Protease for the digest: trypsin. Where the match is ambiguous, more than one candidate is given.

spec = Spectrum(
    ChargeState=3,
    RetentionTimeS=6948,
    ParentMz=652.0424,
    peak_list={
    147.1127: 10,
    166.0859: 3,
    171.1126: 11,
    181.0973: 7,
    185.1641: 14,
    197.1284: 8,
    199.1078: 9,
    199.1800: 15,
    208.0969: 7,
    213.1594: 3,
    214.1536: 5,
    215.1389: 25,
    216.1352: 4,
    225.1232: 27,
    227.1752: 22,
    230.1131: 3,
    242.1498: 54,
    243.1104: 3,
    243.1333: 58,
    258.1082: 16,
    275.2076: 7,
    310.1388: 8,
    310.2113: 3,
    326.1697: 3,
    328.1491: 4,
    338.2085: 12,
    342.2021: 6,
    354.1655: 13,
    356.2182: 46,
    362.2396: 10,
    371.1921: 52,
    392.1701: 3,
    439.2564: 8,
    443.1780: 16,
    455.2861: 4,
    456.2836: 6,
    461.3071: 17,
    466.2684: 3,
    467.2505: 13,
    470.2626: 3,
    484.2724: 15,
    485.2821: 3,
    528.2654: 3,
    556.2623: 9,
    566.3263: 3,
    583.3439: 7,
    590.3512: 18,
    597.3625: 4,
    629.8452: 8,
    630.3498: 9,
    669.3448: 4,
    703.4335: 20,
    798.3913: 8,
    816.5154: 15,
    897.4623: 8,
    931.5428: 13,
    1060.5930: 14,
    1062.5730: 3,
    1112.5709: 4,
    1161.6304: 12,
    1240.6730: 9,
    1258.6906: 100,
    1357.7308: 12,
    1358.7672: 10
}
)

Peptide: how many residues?
17 amino acid residues.

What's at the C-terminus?
That is lysine (K).

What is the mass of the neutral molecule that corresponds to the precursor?
A neutral mass of 1953.105 Da follows from (m/z − 1.00728) × 3.

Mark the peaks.
y11 at 1258.6906, int EI at 243.1333, b2 at 242.1498, b3 at 371.1921, int EII at 356.2182, b2-NH3 at 225.1232, int EI-CO at 215.1389, int II at 227.1752, y6 at 703.4335, y5 at 590.3512, y4 at 461.3071, int PTED at 443.1780, int QE at 258.1082, b4 at 484.2724, int II-CO at 199.1800, y7 at 816.5154, int IV-CO at 185.1641, y9 at 1060.5930, b3-NH3 at 354.1655, y8 at 931.5428, b4-NH3 at 467.2505, int EII-H2O at 338.2085, y10 at 1161.6304, int PT-CO at 171.1126, y3 at 362.2396, y1 at 147.1127, y11 2+ 13C at 630.3498, int PT at 199.1078, int PTEDI at 556.2623, y11-H2O at 1240.6730, int VP at 197.1284, int PTE-H2O at 310.1388, y11 2+ at 629.8452, int PT-H2O at 181.0973, y2 at 275.2076, a4 at 456.2836, int DII at 342.2021, a2 at 214.1536, int EIIV at 455.2861, b5 at 597.3625, int PTE at 328.1491, int SK at 216.1352, int PTEDII at 669.3448, int QE-CO at 230.1131, int IVP at 310.2113, y8 2+ at 466.2684, int IV at 213.1594

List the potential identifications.
IQEIIVPTEDIIEVSKK
Confidence: firm, 99%

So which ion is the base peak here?
That peak, m/z 1258.6906, is y11: the last 11 residues (PTEDIIEVSKK), charge 1+.

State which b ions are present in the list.
b2, b3, b4 and b5.

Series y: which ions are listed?
y1, y2, y3, y4, y5, y6, y7, y8, y9, y10 and y11.

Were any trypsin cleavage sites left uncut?
1: after K16.